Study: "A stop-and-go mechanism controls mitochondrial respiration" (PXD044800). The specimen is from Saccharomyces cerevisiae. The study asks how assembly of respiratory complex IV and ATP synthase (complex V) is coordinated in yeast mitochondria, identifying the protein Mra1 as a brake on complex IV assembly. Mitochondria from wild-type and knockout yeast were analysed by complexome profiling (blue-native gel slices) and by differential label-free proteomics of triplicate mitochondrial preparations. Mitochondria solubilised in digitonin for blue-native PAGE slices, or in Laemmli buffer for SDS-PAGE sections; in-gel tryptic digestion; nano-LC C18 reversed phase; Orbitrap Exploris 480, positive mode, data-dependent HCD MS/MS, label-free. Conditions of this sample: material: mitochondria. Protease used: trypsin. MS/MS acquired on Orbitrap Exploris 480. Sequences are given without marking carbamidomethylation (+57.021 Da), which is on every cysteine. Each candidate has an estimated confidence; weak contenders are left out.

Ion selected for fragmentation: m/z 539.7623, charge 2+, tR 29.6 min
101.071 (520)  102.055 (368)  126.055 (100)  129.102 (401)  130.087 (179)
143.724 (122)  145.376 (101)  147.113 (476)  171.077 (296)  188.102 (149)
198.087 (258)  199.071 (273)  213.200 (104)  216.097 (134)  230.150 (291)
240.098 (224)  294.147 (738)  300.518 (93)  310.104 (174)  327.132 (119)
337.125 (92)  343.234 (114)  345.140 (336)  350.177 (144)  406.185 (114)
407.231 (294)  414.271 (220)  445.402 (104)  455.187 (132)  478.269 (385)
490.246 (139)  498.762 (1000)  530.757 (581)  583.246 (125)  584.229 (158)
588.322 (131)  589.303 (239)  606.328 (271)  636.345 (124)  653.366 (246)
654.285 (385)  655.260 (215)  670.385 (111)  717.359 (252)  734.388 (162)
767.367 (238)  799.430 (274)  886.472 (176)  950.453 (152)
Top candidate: QSEQQALM[Oxidation]K
Match probability: 99%
Lower-ranked matches: n/a
Elemental formula: C43H75N13O17S | Cleavages seen: 8 of 8 | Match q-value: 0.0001 | Protein: Assembly factor CBP4 (CBP4, P37267) | Position in protein: 57-65
Annotated peaks:
101.071 (520) [a1]  102.055 (368) [imm(E)]  126.055 (100) [?]  129.102 (401) [y1-H2O]  130.087 (179) [y1-NH3]
143.724 (122) [?]  145.376 (101) [?]  147.113 (476) [y1]  171.077 (296) [?]  188.102 (149) [a2]
198.087 (258) [b2-H2O]  199.071 (273) [b2-NH3]  213.200 (104) [?]  216.097 (134) [b2]  230.150 (291) [y2-CH4SO]
240.098 (224) [?]  294.147 (738) [y2]  300.518 (93) [?]  310.104 (174) [?]  327.132 (119) [b3-H2O]
337.125 (92) [?]  343.234 (114) [y3-CH4SO]  345.140 (336) [b3]  350.177 (144) [?]  406.185 (114) [?]
407.231 (294) [y3]  414.271 (220) [y4-CH4SO]  445.402 (104) [?]  455.187 (132) [b4-H2O]  478.269 (385) [y4]
490.246 (139) [?]  498.762 (1000) [?]  530.757 (581) [precursor-H2O++]  583.246 (125) [b5-H2O]  584.229 (158) [b5-NH3]
588.322 (131) [?]  589.303 (239) [y5-NH3]  606.328 (271) [y5]  636.345 (124) [?]  653.366 (246) [?]
654.285 (385) [b6-H2O]  655.260 (215) [b6-NH3]  670.385 (111) [y6-CH4SO]  717.359 (252) [y6-NH3]  734.388 (162) [y6]
767.367 (238) [b7-H2O]  799.430 (274) [y7-CH4SO]  886.472 (176) [?]  950.453 (152) [y8]